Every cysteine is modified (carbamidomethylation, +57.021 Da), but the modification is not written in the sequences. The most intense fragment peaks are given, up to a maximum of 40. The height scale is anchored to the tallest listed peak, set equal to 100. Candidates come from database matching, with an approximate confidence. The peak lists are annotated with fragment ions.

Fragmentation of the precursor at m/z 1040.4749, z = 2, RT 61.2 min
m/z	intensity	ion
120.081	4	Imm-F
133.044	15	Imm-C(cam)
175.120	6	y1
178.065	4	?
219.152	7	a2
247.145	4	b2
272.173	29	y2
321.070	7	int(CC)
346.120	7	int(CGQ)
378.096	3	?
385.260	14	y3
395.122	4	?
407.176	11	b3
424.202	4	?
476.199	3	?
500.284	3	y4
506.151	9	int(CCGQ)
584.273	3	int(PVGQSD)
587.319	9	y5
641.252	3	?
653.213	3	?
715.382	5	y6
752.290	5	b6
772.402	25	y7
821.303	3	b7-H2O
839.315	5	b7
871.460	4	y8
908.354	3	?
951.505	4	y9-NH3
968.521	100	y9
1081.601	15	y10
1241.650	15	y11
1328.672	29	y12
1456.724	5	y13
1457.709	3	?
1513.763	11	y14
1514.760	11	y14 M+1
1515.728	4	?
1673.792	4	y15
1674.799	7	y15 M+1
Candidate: VFCCGQSCLPVGQSDIPR
Match probability: 99%
Neutral mass: 2078.935 Da
Stretches of unproven order: V1-F2

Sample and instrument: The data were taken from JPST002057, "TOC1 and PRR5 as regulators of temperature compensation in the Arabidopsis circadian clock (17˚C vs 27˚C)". The origin of the sample is Arabidopsis thaliana. Protein cleavage by trypsin. The measurements used Orbitrap Exploris 480 as the mass spectrometer and HCD for fragmentation.